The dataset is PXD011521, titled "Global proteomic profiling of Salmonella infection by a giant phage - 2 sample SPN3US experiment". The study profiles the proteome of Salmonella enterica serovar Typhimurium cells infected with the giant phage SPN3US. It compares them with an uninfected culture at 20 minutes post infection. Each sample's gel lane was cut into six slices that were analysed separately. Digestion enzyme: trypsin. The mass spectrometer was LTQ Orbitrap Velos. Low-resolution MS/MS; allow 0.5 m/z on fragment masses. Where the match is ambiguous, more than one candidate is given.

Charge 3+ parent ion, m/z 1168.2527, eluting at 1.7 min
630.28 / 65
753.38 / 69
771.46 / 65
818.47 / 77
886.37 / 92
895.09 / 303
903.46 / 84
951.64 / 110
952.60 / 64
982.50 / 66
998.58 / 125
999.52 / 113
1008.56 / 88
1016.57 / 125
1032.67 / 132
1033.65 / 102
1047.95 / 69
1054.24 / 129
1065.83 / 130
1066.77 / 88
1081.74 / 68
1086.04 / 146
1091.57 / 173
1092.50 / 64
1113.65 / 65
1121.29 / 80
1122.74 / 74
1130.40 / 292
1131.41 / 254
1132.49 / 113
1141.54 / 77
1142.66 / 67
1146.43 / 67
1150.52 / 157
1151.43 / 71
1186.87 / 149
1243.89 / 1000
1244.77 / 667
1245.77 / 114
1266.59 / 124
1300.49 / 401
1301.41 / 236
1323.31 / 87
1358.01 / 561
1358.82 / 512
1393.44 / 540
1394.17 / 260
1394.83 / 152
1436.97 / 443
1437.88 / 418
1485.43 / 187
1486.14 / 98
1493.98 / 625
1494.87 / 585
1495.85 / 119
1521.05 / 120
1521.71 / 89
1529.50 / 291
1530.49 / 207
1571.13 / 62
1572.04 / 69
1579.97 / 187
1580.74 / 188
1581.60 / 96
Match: TEITANSADINIEDLISQEDVVVTLSHQGYVK picked at isotope +1
Match confidence: 75%
Alternatives: TEITANSADIN[+0.9840]IEDLISQEDVVVTLSHQGYVK [10%]
Fragment ions for the leading candidate:
818.47: y7
1032.67: y9
895.09: y16 2+
951.64: y17 2+
1065.83: y19 2+
1186.87: y21 2+
1243.89: y22 2+
1300.49: y23 2+
1358.01: y24 2+
1393.44: y25 2+
1436.97: y26 2+
1493.98: y27 2+
1529.50: y28 2+
1579.97: y29 2+
630.28: b6
903.46: b9
1016.57: b10
1130.40: b11
1033.65: y9 isotope